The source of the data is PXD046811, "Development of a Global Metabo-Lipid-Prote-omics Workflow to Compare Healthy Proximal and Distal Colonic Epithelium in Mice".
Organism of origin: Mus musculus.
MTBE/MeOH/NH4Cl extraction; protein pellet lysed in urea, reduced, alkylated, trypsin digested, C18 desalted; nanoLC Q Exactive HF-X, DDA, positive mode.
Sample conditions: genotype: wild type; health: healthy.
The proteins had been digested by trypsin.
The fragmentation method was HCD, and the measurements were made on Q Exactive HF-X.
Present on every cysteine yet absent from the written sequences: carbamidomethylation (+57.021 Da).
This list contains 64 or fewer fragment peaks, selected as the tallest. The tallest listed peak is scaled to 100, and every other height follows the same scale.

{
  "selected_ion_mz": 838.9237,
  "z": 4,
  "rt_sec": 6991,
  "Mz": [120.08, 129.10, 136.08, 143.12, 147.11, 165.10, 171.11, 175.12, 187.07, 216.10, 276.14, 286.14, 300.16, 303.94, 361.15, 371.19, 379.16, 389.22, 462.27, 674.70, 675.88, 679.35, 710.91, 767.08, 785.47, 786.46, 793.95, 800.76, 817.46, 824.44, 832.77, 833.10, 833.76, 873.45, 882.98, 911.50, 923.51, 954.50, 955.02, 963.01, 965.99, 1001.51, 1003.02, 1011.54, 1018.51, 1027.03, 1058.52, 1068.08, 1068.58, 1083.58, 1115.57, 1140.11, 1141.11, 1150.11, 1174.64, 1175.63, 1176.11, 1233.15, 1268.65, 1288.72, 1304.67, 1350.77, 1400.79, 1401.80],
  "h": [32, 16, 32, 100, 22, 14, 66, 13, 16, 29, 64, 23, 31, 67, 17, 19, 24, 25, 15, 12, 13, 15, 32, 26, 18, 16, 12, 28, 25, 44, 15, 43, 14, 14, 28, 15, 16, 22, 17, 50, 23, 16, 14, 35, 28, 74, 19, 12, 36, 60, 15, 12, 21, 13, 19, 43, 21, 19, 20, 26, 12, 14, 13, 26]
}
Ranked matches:
* GIEACTNAADALLQCMNVALRPGHDMLLAVK [fairly high]
PTMs: only the fixed ones; Formula: C141H238N42O44S4; Monoisotopic mass: 3351.6560 Da
Ions assigned: {"y1-H2O": 129.10, "a2": 143.12, "y1": 147.11, "b2": 171.11, "b3": 300.16, "b4": 371.19, "y13++": 710.91, "y15++": 817.46, "y16++": 882.98, "y17-NH3++": 954.50, "y17++": 963.01, "y28+++": 1018.51, "y18++": 1027.03, "y19++": 1083.58, "y20++": 1140.11, "y21++": 1175.63, "y22++": 1233.15, "y23++": 1268.65}